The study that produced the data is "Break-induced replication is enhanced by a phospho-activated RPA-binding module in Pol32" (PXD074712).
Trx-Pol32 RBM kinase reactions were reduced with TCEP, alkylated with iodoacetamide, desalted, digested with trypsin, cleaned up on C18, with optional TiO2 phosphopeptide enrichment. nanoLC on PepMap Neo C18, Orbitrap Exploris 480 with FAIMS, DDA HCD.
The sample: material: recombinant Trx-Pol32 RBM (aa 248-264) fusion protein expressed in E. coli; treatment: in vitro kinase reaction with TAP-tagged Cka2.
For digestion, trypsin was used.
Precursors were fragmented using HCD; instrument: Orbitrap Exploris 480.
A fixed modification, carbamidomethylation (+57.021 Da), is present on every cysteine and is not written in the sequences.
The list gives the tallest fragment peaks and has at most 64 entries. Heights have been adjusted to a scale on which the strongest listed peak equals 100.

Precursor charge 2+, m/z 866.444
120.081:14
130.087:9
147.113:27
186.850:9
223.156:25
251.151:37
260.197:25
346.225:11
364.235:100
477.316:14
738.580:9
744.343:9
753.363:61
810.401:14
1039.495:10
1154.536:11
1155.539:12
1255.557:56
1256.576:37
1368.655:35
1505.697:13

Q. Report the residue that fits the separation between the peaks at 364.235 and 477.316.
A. The residue matching the gap of 113.081 is leucine or isoleucine (L/I), residue mass 113.084.

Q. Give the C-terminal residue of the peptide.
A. Residue: lysine (K).

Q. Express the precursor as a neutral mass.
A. 1730.873 Da. Working: subtract the proton mass 1.00728 from the m/z, then multiply by 2.

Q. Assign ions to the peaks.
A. 364.235 (b3), 753.363 (y13++), 1255.557 (y11), 251.151 (IH internal), 1368.655 (y12), 147.113 (y1), 223.156 (IH-CO internal), 260.197 (y2), 120.081 (immonium F), 477.316 (b4), 1505.697 (y13), 1155.539 (y10 iso1), 1154.536 (y10), 346.225 (b3-H2O), 1039.495 (y9), 130.087 (y1-NH3), 744.343 (y13-H2O++)

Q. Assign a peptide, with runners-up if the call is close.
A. IIHLTDDSFDTDVLK (99%)

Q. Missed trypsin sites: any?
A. None present.

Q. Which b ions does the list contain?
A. b3 and b4.